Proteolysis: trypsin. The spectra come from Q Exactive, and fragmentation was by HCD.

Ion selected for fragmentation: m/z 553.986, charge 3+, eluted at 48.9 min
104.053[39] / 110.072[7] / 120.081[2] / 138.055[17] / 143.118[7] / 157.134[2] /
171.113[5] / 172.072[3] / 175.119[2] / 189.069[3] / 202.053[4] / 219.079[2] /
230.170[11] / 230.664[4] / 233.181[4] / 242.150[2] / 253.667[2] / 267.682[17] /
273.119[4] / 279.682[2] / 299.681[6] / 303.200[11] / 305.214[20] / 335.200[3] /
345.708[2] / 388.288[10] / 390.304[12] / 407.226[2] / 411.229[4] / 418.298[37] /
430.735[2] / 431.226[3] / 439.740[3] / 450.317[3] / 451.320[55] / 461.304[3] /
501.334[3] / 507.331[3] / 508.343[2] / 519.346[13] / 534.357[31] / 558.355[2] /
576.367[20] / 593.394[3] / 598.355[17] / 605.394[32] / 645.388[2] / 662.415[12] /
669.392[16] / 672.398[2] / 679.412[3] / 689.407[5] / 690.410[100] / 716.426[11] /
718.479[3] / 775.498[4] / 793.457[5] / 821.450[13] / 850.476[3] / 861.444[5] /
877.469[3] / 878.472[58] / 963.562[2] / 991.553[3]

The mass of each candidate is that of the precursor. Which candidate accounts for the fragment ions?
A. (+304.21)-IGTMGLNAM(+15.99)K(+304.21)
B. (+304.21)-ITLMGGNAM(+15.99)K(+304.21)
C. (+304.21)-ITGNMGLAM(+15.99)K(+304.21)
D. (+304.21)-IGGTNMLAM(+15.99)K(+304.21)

C
Ion matches (b and y): 8 for A, 8 for B, 12 for C and 8 for D.

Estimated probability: 0.99
Peak assignments:
imm. M 104.053
int. GL-CO 143.118
int. GL 171.113
int. GN 172.072
int. MG 189.069
int. AM(+15.99) 219.079
int. GLA 242.150
y2-CH4SO^2 267.682
int. TGN 273.119
y2^2 299.681
y3-CH4SO^2 303.200
intact tag 305.214
y3^2 335.200
a1 390.304
b1 418.298
y1 451.320
b2-H2O 501.334
b2 519.346
y2-CH4SO 534.357
b3-H2O 558.355
b3 576.367
y2 598.355
y3-CH4SO 605.394
a4 662.415
y3 669.392
b4-H2O 672.398
b4 690.410
y4-CH4SO 718.479
y5-CH4SO 775.498
a5 793.457
b5 821.450
a6 850.476
b6-NH3 861.444
b6 878.472
a7 963.562
b7 991.553